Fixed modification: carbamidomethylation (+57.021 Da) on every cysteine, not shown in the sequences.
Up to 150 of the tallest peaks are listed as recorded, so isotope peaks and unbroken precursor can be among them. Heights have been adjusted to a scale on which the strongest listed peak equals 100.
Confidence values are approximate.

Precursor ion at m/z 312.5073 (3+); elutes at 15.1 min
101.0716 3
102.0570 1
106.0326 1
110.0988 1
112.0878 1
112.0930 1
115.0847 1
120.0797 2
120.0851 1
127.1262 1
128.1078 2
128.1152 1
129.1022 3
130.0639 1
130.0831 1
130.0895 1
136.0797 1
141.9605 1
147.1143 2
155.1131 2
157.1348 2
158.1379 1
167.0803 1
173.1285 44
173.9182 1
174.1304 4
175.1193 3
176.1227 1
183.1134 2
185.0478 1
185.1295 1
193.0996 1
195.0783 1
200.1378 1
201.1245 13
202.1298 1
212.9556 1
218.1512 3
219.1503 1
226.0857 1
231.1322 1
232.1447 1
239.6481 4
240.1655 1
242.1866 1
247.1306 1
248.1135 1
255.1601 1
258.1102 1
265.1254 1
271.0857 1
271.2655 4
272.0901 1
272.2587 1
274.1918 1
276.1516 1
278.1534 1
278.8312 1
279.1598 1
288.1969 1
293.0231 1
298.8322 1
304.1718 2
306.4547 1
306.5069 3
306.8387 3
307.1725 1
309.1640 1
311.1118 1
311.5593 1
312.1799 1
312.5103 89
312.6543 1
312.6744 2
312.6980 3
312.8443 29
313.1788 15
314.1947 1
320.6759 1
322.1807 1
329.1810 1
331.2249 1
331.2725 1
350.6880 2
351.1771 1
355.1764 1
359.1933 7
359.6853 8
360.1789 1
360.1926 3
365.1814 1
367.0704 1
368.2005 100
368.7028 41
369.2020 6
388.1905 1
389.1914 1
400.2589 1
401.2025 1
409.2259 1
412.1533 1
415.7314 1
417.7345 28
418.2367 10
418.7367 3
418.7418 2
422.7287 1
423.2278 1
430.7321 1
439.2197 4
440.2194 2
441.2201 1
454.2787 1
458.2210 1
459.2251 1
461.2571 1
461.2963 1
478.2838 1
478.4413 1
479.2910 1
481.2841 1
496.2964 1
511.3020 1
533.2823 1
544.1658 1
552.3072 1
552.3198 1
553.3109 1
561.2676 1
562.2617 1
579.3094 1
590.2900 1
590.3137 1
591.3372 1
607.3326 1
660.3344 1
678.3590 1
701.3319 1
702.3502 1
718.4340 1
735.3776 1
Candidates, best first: {"TVQEFRR": 0.99}
PTMs: none; Molecular formula: C40H66N14O12; Matched intensity: 77%; Residues the ladder does not order: none
Fragment ions:
175.12  y1
331.22  y2
239.65  y3^2+
607.33  y4
304.17  y4^2+
368.20  y5^2+
417.73  y6^2+
201.12  b2
329.18  b3
458.22  b4
314.19  y2-NH3
231.13  y3-NH3^2+
590.31  y4-NH3
359.19  y5-H2O^2+
359.69  y5-NH3^2+
409.23  y6-NH3^2+
183.11  b2-H2O
173.13  a2
306.51  precursor-H2O^3+
312.51  precursor^3+
258.11  int. QE
101.07  imm. Q
102.06  imm. E
112.09  imm. R-NH3
120.08  imm. F
174.13  a2 13C
176.12  y1 13C
202.13  b2 13C
306.84  precursor-H2O^3+ 13C
307.17  precursor-H2O^3+ 13C2
360.19  y5-NH3^2+ 13C
368.70  y5^2+ 13C
369.20  y5^2+ 13C2
418.24  y6^2+ 13C
418.74  y6^2+ 13C2
418.74  y6^2+ 13C2
459.23  b4 13C

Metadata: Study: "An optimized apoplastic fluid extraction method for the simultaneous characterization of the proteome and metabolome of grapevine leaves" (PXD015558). The sample originates from Vitis vinifera. Enzymatic digestion was performed using trypsin. Tandem mass spectra were obtained on TripleTOF 6600.